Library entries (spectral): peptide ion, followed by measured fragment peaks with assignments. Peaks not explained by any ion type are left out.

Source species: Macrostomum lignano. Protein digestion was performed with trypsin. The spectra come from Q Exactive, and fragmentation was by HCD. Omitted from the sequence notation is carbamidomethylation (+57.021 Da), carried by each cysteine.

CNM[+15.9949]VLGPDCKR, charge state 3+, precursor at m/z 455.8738
- 133.04:34 = a(1)
- 175.12:100 = y(1)
- 232.13:58 = y(3)++
- 275.08:23 = b(2)
- 338.16:43 = y(5)++
- 358.12:19 = b(3)-CH4SO
- 366.68:60 = y(6)++
- 422.12:50 = b(3)
- 463.24:51 = y(3)
- 578.27:52 = y(4)
- 675.32:24 = y(5)
- 732.34:48 = y(6)
Est. probability: 0.99

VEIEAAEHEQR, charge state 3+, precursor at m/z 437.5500
- 102.06:53 = E immonium
- 110.07:24 = H immonium
- 158.09:10 = y(1)-NH3
- 173.09:13 = internal-EA-CO
- 175.12:52 = y(1)
- 201.09:18 = internal-EA
- 201.12:100 = a(2)
- 215.14:88 = internal-EI-CO
- 225.12:11 = internal-EI-H2O
- 229.12:52 = b(2)
- 243.13:44 = internal-EI
- 285.14:23 = y(4)++
- 303.18:39 = y(2)
- 314.17:11 = internal-IEA
- 385.18:16 = y(6)++
- 420.70:31 = y(7)++
- 432.22:23 = y(3)
- 476.22:28 = y(8)-H2O++
- 485.22:17 = y(8)++
- 569.28:43 = y(4)
- 698.32:26 = y(5)
- 769.36:31 = y(6)
- 840.40:48 = y(7)
- 969.44:29 = y(8)
Est. probability: 0.99

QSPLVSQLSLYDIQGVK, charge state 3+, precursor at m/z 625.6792
- 101.07:32 = a(1)
- 129.10:71 = y(1)-H2O
- 130.09:27 = y(1)-NH3
- 136.08:100 = Y immonium
- 147.11:43 = y(1)
- 173.13:44 = internal-LS-CO
- 183.15:61 = internal-PL-CO
- 198.09:29 = b(2)-H2O
- 201.12:43 = internal-LS
- 211.14:45 = internal-PL
- 216.10:53 = b(2)
- 296.12:26 = b(3)-NH3
- 303.20:39 = y(3)
- 310.21:20 = internal-PLV
- 408.22:25 = b(4)-H2O
- 409.21:31 = b(4)-NH3
- 426.24:32 = b(4)
- 431.26:22 = y(4)
- 507.29:26 = b(5)-H2O
- 525.30:32 = b(5)
- 544.35:36 = y(5)
- 659.37:31 = y(6)
- 722.38:20 = b(7)-H2O
- 822.44:51 = y(7)
Est. probability: 0.99

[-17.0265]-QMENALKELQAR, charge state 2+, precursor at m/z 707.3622
- 101.07:16 = Q immonium
- 102.06:35 = E immonium
- 157.13:16 = internal-AL-CO
- 158.09:17 = y(1)-NH3
- 175.12:65 = y(1)
- 185.13:16 = internal-AL
- 215.09:28 = a(2)
- 226.08:25 = internal-EN-H2O
- 243.08:35 = b(2)
- 244.09:36 = internal-EN
- 246.16:35 = y(2)
- 372.12:24 = b(3)
- 374.22:28 = y(3)
- 458.17:14 = a(4)
- 486.17:51 = b(4)
- 487.30:63 = y(4)
- 521.80:15 = y(9)++
- 557.20:100 = b(5)
- 616.34:87 = y(5)
- 744.44:99 = y(6)
- 857.52:54 = y(7)
- 928.56:18 = y(8)
Est. probability: 0.99